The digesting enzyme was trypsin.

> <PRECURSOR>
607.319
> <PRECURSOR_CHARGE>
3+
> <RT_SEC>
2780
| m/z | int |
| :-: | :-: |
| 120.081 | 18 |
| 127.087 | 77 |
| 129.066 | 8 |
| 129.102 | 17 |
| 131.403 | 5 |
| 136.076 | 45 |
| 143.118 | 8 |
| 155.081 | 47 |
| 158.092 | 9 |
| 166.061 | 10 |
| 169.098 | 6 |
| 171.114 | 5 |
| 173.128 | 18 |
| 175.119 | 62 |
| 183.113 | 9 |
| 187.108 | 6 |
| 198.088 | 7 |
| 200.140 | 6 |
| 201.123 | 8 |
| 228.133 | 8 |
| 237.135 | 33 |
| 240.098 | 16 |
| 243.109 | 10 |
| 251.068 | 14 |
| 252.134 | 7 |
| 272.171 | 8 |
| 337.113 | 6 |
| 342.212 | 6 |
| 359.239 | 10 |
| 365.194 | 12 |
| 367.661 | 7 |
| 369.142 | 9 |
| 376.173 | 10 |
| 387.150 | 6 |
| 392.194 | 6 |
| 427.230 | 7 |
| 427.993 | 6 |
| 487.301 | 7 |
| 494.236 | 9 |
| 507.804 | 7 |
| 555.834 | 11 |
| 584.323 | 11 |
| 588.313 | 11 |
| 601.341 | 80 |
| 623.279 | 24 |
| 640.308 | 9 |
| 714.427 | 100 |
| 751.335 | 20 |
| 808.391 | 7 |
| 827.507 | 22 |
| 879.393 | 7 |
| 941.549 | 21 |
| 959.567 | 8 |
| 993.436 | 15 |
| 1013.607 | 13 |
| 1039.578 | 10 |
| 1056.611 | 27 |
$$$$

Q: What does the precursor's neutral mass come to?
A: Neutral mass = 3 × (m/z − 1.00728) = 1818.935 Da.

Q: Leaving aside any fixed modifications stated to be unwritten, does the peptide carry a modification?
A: Negative.

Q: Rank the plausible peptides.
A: VHQEEQQNIINQALR
Confidence: 0.99
Alternative assignments: none

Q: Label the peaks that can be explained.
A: y1-NH3+ = 158.092, y1+ = 175.119, internal NI-CO = 200.140, internal NI = 228.133, b2+ = 237.135, internal QN = 243.109, y3-NH3+ = 342.212, y3+ = 359.239, b3+ = 365.194, b6-NH3++ = 367.661, internal QEE-H2O = 369.142, b6++ = 376.173, internal QEE = 387.150, internal INQA = 427.230, y4+ = 487.301, b4+ = 494.236, y5-NH3+ = 584.323, y5+ = 601.341, b5+ = 623.279, y6+ = 714.427, b6+ = 751.335, y7+ = 827.507, b7+ = 879.393, y8+ = 941.549, b8+ = 993.436